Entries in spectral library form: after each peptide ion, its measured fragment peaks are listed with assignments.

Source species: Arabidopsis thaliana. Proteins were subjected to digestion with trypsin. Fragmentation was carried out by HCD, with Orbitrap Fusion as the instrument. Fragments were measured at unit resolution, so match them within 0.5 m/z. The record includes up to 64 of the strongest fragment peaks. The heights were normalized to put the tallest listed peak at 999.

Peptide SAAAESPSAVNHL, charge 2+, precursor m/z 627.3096
201.06; 148
212.10; 92 <b3-H2O>
215.10; 112
216.02; 105
228.11; 102
230.14; 836 <b3>
231.04; 130
260.12; 110
269.11; 195 <y2>
272.11; 173
273.14; 126
288.16; 149
301.24; 264 <b4>
314.14; 104
341.14; 166
343.14; 133
357.29; 217
359.18; 125
366.23; 107 <y3-NH3>
369.11; 136
383.26; 386 <y3>
384.42; 187
403.75; 110
412.25; 231 <b5-H2O>
413.17; 118
430.22; 112 <b5>
469.18; 108
482.20; 142 <y4>
552.17; 106
553.24; 140 <y5>
605.36; 126
606.43; 168
607.38; 94
610.19; 93
618.27; 182 <precursor-H2O++>
618.82; 295
640.28; 154 <y6>
706.39; 193
719.37; 93 <y7-H2O>
720.32; 91
737.38; 999 <y7>
738.45; 553 <y7 iso1>
768.43; 301
806.41; 114 <y8-H2O>
807.48; 158
808.53; 129
824.46; 953 <y8>
825.48; 799
826.49; 94
908.53; 120
909.72; 253
912.51; 336
935.49; 179 <y9-H2O>
936.48; 181 <y9-NH3>
953.48; 503 <y9>
954.42; 209 <y9 iso1>
1024.51; 326 <y10>
1025.49; 178 <y10 iso1>
1027.44; 166
1038.50; 281
1039.60; 150
1084.53; 414
1095.49; 163 <y11>
1139.55; 122
Probability: 0.99

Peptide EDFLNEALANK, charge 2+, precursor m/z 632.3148
217.11; 112 <a2>
226.14; 115
227.08; 167 <b2-H2O>
228.13; 140
233.17; 284
244.06; 183
245.00; 541 <b2>
258.11; 181
261.13; 426 <y2>
262.07; 93
286.10; 128
297.21; 86
315.14; 254 <y3-NH3>
332.25; 395 <y3>
346.19; 103
374.14; 165 <b3-H2O>
375.20; 83
392.12; 239 <b3>
416.46; 230
428.21; 116
437.32; 96
444.14; 88
445.46; 390
459.22; 112
474.28; 78
476.21; 92
487.23; 90 <b4-H2O>
490.17; 97
516.52; 376
547.29; 109
558.62; 83
575.76; 89
586.29; 145
587.28; 85
591.41; 126
593.45; 113
601.45; 85
610.34; 136
621.40; 245
624.20; 86
627.30; 94 <y6-H2O>
645.35; 383 <y6>
646.32; 150 <y6 iso1>
659.40; 80
730.32; 127 <b6-H2O>
742.30; 186
759.39; 999 <y7>
760.41; 401 <y7 iso1>
761.43; 178
762.45; 93
793.74; 82
855.42; 93 <y8-NH3>
868.43; 82
872.43; 384 <y8>
873.36; 223 <y8 iso1>
876.51; 94
889.38; 174
977.49; 456
978.45; 364
979.70; 197
997.42; 119
1002.40; 89
1019.51; 244 <y9>
1020.42; 99 <y9 iso1>
Probability: 0.99

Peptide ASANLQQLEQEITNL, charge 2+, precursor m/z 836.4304
212.06; 481 <b3-H2O>
215.04; 338
216.06; 991
228.07; 578
229.09; 926
242.00; 351
246.08; 999 <y2>
258.12; 642
284.17; 699
326.16; 435 <b4-H2O>
330.18; 524
344.14; 550 <b4>
347.21; 675 <y3>
370.13; 589
371.22; 588
380.16; 376
387.10; 333
429.38; 334
440.23; 471 <b5-NH3>
441.25; 449
455.30; 363
457.29; 482 <b5>
458.17; 526
482.24; 427
499.14; 446
500.21; 578
550.27; 334
568.28; 733 <b6-NH3>
569.34; 384
570.22; 347
582.11; 337
585.26; 537 <b6>
586.47; 442
587.32; 478
588.35; 379
589.37; 605 <y5>
610.17; 397
619.22; 367
628.31; 368
660.35; 403
663.15; 372
679.21; 368
682.58; 502
687.33; 366
696.96; 592
713.33; 816 <b7>
714.36; 444 <b7 iso1>
716.38; 553
723.46; 431
756.27; 345
780.33; 342
792.11; 341
809.36; 615
819.34; 418
820.39; 660
825.03; 680
826.53; 557
827.33; 740 <precursor-H2O++>
829.35; 381
938.55; 474
955.47; 582 <b9>
1083.25; 446
1212.53; 841 <b11>
1213.65; 349 <b11 iso1>
Probability: 0.99

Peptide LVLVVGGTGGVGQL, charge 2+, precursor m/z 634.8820
213.16; 999 <b2>
214.09; 154
242.11; 229 <y2-H2O>
243.10; 416 <y2-NH3>
244.09; 112
260.16; 125 <y2>
300.16; 428 <y3-NH3>
312.25; 345
313.12; 104
317.17; 180 <y3>
326.27; 882 <b3>
327.19; 248
330.25; 95
372.14; 108
383.24; 131
390.04; 104
397.29; 211 <a4>
398.27; 124
399.16; 102
401.34; 155
411.22; 364
412.24; 113
425.30; 569 <b4>
426.29; 153 <b4 iso1>
427.37; 95
429.32; 196
436.12; 93
455.30; 109 <y5-H2O>
468.13; 188
479.40; 88
480.42; 93
482.27; 195
500.30; 160
501.14; 94
510.21; 161
512.19; 90
524.45; 194 <b5>
528.43; 144
530.23; 139 <y6>
539.30; 92
550.23; 99
581.37; 118 <b6>
596.27; 160
614.38; 134
623.36; 91
626.26; 122
641.32; 131
664.19; 150
695.33; 90
713.46; 158
722.41; 96
740.39; 123
745.49; 99 <y9>
754.35; 89
762.61; 124
797.43; 116
809.44; 93
813.45; 152
814.54; 100
826.45; 118 <y10-H2O>
835.57; 149
844.44; 150 <y10>
853.48; 252 <b10>
854.53; 175 <b10 iso1>
Probability: 0.99

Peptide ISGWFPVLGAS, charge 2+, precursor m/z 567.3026
201.03; 166 <b2>
216.00; 763
233.12; 211
234.15; 202 <y3>
242.03; 429
244.05; 161
310.23; 690
329.12; 198
331.15; 683
332.09; 180
334.14; 173
347.17; 287 <y4>
351.29; 183
367.23; 233
368.29; 195
391.19; 150
399.11; 186
402.25; 235
410.30; 180
416.15; 364
417.62; 187
426.44; 148
438.24; 247
439.02; 222
444.34; 144 <b4>
446.21; 346 <y5>
450.38; 183
451.15; 192
457.08; 204
459.67; 149
474.10; 297
478.09; 391
479.51; 352
493.26; 162
525.48; 246
527.30; 226
530.09; 195
536.69; 260
542.33; 196
543.32; 999 <y6>
545.15; 178
549.45; 155
558.05; 170
562.94; 195
564.76; 147
573.46; 226
591.36; 345 <b5>
592.14; 186
627.21; 151
632.51; 147
640.47; 240
660.52; 161
663.31; 207
674.40; 163
688.38; 324 <b6>
690.40; 328 <y7>
728.07; 165
759.33; 188
769.34; 299 <b7-H2O>
787.37; 907 <b7>
788.63; 464
844.36; 310
873.28; 166
958.52; 150
Probability: 0.99

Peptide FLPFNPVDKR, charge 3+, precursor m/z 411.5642
210.92; 27
217.02; 624
218.04; 89
233.11; 667 <a2>
233.94; 108
245.13; 407
246.19; 51
253.12; 31
261.10; 103 <b2>
262.01; 169
264.25; 62
265.01; 71
269.21; 27
285.47; 38
286.11; 41
299.38; 39
303.24; 999 <y2>
304.17; 151
307.90; 181 <y5++>
312.05; 65
324.81; 61
346.51; 34
356.11; 61
356.64; 27
359.24; 402
360.37; 71
364.64; 42
387.28; 50
402.23; 42
418.36; 270 <y3>
422.26; 32
426.18; 31
436.03; 34
438.39; 28 <y7++>
456.04; 95
486.89; 148 <y8++>
487.51; 60
488.71; 61
517.09; 95 <y4>
517.73; 37
527.26; 30
538.38; 43
554.18; 45
595.99; 27
597.50; 37
598.38; 39
612.39; 74
614.36; 826 <y5>
615.44; 257 <y5 iso1>
616.44; 38
616.90; 32
693.03; 31
710.44; 55
711.38; 124 <y6-NH3>
712.36; 37 <y6-NH3 iso1>
725.55; 28
728.36; 409 <y6>
729.42; 290
730.44; 30
730.96; 69
739.35; 44
875.53; 240 <y7>
876.59; 166 <y7 iso1>
887.81; 45
Probability: 0.99